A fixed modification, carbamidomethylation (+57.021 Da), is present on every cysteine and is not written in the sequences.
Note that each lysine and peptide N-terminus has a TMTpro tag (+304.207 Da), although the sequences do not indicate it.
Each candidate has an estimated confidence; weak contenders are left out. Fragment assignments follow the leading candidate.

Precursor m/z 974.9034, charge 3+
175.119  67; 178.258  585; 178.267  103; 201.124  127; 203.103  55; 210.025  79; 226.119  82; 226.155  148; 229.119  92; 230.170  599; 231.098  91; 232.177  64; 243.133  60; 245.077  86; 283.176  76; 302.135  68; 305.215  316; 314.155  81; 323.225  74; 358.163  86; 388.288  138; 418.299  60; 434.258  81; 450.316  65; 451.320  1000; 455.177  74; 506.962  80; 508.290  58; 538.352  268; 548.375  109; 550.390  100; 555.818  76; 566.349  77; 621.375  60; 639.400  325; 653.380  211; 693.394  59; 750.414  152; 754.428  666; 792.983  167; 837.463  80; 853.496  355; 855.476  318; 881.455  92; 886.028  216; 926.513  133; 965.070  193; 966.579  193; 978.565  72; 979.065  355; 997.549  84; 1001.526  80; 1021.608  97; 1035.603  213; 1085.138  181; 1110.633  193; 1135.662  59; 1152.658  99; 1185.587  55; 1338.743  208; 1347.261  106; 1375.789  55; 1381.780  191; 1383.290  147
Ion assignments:
201.124  int. VT
229.119  int. DL
245.077  int. ED
305.215  tag ion
358.163  int. EDL
434.258  b1
451.320  y1
555.818  b4++
566.349  y2
653.380  y3
754.428  y4
792.983  y8++
853.496  y5
886.028  b7++
966.579  y6
979.065  b8++
1035.603  b9++
1085.138  b10++
1110.633  b4
1135.662  b11++
1152.658  y7
1338.743  b6
Putative IDs:
1. EKEDLDKWIVTSDK, probability 0.99
PTMs: only the fixed ones; Formula: C107[13C]28H220N22[15N]8O39; Monoisotopic mass: 2921.6856 Da; Matched intensity: 48%; Bond coverage: 10 of 13; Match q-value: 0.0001

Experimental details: The sample material stems from Mus musculus. Sample conditions: material: heart. The peptides come from proteins digested with trypsin. MS2 spectra: HCD, acquired on Orbitrap Fusion Lumos.